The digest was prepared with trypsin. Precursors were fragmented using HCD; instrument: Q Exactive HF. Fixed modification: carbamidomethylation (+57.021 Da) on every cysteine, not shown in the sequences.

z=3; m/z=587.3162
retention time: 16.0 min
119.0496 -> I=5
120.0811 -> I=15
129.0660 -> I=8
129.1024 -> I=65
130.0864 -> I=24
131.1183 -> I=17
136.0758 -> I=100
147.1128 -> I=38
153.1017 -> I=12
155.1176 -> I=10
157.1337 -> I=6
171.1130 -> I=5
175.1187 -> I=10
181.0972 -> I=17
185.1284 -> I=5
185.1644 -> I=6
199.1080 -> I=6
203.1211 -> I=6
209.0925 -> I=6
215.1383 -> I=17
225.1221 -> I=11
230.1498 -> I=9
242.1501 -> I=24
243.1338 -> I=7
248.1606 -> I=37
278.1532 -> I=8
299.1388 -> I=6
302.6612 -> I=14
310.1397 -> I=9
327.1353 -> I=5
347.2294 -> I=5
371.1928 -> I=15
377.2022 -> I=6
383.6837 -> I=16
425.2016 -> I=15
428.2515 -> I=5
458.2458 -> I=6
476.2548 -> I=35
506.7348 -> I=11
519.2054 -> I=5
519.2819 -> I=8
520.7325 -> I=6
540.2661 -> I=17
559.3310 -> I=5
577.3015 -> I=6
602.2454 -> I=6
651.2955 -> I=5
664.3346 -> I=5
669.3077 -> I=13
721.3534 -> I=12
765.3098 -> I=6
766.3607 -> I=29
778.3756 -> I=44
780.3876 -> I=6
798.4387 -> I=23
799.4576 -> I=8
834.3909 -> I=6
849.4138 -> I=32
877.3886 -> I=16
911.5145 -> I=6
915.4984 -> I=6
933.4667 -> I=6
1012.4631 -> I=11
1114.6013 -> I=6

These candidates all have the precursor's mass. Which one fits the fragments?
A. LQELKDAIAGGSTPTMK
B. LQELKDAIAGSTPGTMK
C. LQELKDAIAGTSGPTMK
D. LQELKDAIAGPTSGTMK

Candidate A: LQELKDAIAGGSTPTMK.

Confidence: very high
Peak identities:
129.1024: y_1-H2O
130.0864: y_1-NH3
147.1128: y_1
181.0972: y_3-H2O 2+
225.1221: b_2-NH3
242.1501: b_2
278.1532: y_2
371.1928: b_3
428.2515: internal-LKDA
458.2458: y_4-H2O
476.2548: y_4
577.3015: y_5
664.3346: y_6
721.3534: y_7
778.3756: y_8
798.4387: b_7
849.4138: y_9
911.5145: b_8